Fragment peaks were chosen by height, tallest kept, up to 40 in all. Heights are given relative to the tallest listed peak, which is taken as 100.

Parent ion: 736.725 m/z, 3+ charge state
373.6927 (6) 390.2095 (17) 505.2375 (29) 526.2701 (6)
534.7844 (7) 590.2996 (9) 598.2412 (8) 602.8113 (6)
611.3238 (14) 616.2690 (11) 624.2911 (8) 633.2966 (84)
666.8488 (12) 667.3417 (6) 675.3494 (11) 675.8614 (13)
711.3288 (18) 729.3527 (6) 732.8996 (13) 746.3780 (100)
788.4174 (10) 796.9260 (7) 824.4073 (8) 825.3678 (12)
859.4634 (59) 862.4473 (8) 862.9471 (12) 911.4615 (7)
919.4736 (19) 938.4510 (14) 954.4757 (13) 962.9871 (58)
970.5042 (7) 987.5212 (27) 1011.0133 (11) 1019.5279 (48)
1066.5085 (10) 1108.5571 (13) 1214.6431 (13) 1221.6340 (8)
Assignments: 373.6927 [y6++], 390.2095 [y3+], 505.2375 [y4+], 602.8113 [b11-NH3++], 611.3238 [b11++], 616.2690 [y5-NH3+], 633.2966 [y5+], 675.3494 [b12++], 729.3527 [y6-NH3+], 732.8996 [y12++], 746.3780 [y6+], 788.4174 [y13-NH3++], 796.9260 [y13++], 859.4634 [y7+], 862.4473 [y14++], 862.9471 [y14++ isotope], 919.4736 [y15++], 954.4757 [y16-NH3++], 962.9871 [y16++], 987.5212 [y8+], 1011.0133 [y17-NH3++], 1019.5279 [y17++], 1108.5571 [b10+], 1214.6431 [y10+], 1221.6340 [b11+]
Call: AVISNMQHLNLQIIQDQSR
Match confidence: 0.99
Mods: none | Elemental formula: C93H158N30O30S | Bond coverage: 14 of 18 | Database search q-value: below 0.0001 | Measured neutral mass: 2207.153 Da | Order not fixed by the main ion series: A1-V2, H8-L9, Q17-R19

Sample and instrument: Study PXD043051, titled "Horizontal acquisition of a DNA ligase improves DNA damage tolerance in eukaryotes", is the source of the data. The sample under study is from Adineta vaga. Sample conditions: material: whole animal soluble protein extract. Proteins were proteolysed with trypsin. Spectra were acquired on timsTOF Pro.